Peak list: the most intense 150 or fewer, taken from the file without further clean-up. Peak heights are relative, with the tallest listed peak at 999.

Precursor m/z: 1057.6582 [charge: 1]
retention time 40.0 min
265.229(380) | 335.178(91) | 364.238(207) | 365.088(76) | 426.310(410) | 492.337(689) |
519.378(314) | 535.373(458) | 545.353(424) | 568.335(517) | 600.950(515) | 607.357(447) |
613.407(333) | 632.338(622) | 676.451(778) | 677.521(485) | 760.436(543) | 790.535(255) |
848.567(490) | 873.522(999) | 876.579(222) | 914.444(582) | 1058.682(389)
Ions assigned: 632.338 = y5, 760.436 = y6, 873.522 = y7, 426.310 = b4, 676.451 = b6, 876.579 = b8, 545.353 = b5-H2O, 848.567 = a8, 364.238 = internal-HLL, 492.337 = internal-LLKH
Best candidate: ALLKHLLSY
Confidence in the match: 0.99
PTMs: none
Formula: C51H84N12O12
Monoisotopic mass: 1056.6332 Da
Mass error: +16.8 ppm
Explained intensity: 53%
Backbone bonds with an ion: 5 of 8
Protein match: Nesprin-2 (SYNE2, Q8WXH0)
Neutral mass: 1056.651 Da

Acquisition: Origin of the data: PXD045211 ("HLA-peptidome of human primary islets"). Sample species: Homo sapiens. Sample details: material: pancreatic islets; clinical group: non-diabetic donor; treatment: none (untreated); extract: HLA class I-bound peptides (W6/32 immunoprecipitation). Which protease was used? None; the peptides were measured undigested. Run on timsTOF SCP.